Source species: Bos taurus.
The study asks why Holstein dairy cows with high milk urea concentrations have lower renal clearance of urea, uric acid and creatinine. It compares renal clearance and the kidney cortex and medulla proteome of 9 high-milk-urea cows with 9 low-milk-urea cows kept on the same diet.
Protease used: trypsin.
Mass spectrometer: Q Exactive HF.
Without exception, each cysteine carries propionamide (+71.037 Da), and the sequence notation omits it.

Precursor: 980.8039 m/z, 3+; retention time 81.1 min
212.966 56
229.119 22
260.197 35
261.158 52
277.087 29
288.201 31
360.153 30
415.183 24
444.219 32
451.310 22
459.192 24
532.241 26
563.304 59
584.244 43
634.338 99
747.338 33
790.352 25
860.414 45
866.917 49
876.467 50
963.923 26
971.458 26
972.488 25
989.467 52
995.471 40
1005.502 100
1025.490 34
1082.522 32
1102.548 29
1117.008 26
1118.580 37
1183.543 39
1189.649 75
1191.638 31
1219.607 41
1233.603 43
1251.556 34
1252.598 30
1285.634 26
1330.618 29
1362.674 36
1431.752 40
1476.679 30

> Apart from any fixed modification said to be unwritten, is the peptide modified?
Yes, the following: oxidation on M4.

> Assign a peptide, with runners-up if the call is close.
AAEM[Oxidation]LSQLELFSQNEDLEEIASTDLK (prob. 99%)

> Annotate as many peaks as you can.
229.119 is internal DL, 260.197 is y2, 261.158 is internal LF, 277.087 is internal EM[Oxidation], 532.241 is b5, 563.304 is y5, 634.338 is y6, 747.338 is b7, 860.414 is b8, 876.467 is y8, 971.458 is b9-18, 989.467 is b9, 1005.502 is y9, 1102.548 is b10, 1118.580 is y10, 1233.603 is y11, 1362.674 is y12, 1476.679 is y13

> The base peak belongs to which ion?
The identity of the m/z 1005.502 peak is y9: the last 9 residues (EEIASTDLK), charge 1+.